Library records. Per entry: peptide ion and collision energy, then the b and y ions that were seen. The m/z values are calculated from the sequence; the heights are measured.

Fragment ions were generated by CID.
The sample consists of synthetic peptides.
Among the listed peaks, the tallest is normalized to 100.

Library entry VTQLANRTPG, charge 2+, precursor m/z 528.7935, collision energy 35
```
173.092 <30> [y2]
201.123 <1> [b2]
274.140 <5> [y3]
329.182 <5> [b3]
392.227 <1> [b7 2+]
428.735 <23> [y8 2+]
430.241 <6> [y4]
442.266 <28> [b4]
479.259 <6> [y9 2+]
491.277 <4> [b9 2+]
513.303 <9> [b5]
544.284 <18> [y5]
615.321 <24> [y6]
627.346 <2> [b6]
728.405 <12> [y7]
783.447 <9> [b7]
856.464 <6> [y8]
884.495 <100> [b8]
```

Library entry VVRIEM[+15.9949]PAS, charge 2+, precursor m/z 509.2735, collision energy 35
```
199.144 <6> [b2]
234.668 <3> [b4 2+]
274.140 <15> [y3]
355.245 <3> [b3]
372.707 <7> [b6 2+]
410.205 <6> [y7 2+]
421.175 <13> [y4]
456.752 <100> [b8 2+]
459.739 <16> [y8 2+]
468.329 <5> [b4]
550.218 <1> [y5]
597.372 <15> [b5]
663.302 <2> [y6]
744.407 <35> [b6]
819.403 <30> [y7]
```

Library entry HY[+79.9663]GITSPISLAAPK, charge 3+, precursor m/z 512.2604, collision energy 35
```
147.113 <2> [y1]
244.166 <12> [y2]
276.104 <2> [b4 2+]
293.682 <4> [y6 2+]
315.203 <13> [y3]
326.628 <7> [b5 2+]
350.224 <1> [y7 2+]
370.144 <7> [b6 2+]
381.096 <5> [b2]
386.240 <13> [y4]
398.750 <100> [y8 2+]
418.671 <12> [b7 2+]
438.117 <3> [b3]
442.266 <35> [y9 2+]
475.213 <31> [b8 2+]
492.790 <16> [y10 2+]
499.324 <12> [y5]
518.729 <2> [b9 2+]
551.201 <4> [b4]
575.271 <5> [b10 2+]
577.843 <2> [y12 2+]
586.356 <31> [y6]
610.789 <21> [b11 2+]
646.308 <21> [b12 2+]
652.249 <13> [b5]
694.834 <5> [b13 2+]
699.440 <6> [y7]
739.281 <35> [b6]
796.493 <16> [y8]
836.334 <1> [b7]
883.525 <3> [y9]
949.418 <2> [b8]
```

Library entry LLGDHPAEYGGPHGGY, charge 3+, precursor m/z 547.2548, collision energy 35
```
227.175 <11> [b2]
284.197 <1> [b3]
322.643 <2> [y7 2+]
352.690 <2> [b7 2+]
404.175 <4> [y8 2+]
417.211 <3> [b8 2+]
433.183 <3> [y4]
468.696 <3> [y9 2+]
498.743 <11> [b9 2+]
504.215 <6> [y10 2+]
527.254 <5> [b10 2+]
530.236 <11> [y5]
536.283 <9> [b5]
552.741 <1> [y11 2+]
587.257 <4> [y6]
621.270 <5> [y12 2+]
633.336 <2> [b6]
644.279 <11> [y7]
672.820 <4> [b13 2+]
678.784 <2> [y13 2+]
701.331 <2> [b14 2+]
704.373 <2> [b7]
707.295 <100> [y14 2+]
729.842 <7> [b15 2+]
763.837 <16> [y15 2+]
807.342 <4> [y8]
833.415 <3> [b8]
936.385 <2> [y9]
996.479 <1> [b9]
1104.474 <2> [y11]
```

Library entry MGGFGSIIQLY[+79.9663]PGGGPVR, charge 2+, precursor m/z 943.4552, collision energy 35
```
371.240 <3> [y3]
428.262 <3> [y4]
450.181 <2> [b5]
485.283 <4> [y5]
498.239 <1> [y9 2+]
537.213 <2> [b6]
542.305 <2> [y6]
562.268 <1> [y10 2+]
618.810 <4> [y11 2+]
639.357 <100> [y7]
650.297 <6> [b7]
675.352 <1> [y12 2+]
747.379 <2> [y14 2+]
763.381 <13> [b8]
820.913 <11> [y15 2+]
849.424 <6> [y16 2+]
882.387 <60> [y8]
891.439 <13> [b9]
995.471 <29> [y9]
1004.523 <19> [b10]
1123.530 <5> [y10]
1236.614 <40> [y11]
1247.553 <48> [b11]
1344.606 <1> [b12]
1349.698 <7> [y12]
1401.627 <2> [b13]
1436.730 <3> [y13]
1458.649 <2> [b14]
1493.751 <3> [y14]
1515.670 <1> [b15]
1711.791 <3> [b17]
```

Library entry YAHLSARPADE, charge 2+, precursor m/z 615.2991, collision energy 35
```
372.167 <20> [b3]
373.177 <4> [y7 2+]
431.177 <11> [y4]
484.259 <3> [b9 2+]
485.251 <15> [b4]
498.249 <100> [y9 2+]
533.767 <7> [y10 2+]
541.773 <16> [b10 2+]
572.283 <10> [b5]
587.278 <8> [y5]
643.320 <3> [b6]
658.315 <12> [y6]
745.348 <53> [y7]
799.421 <16> [b7]
858.432 <31> [y8]
995.490 <3> [y9]
```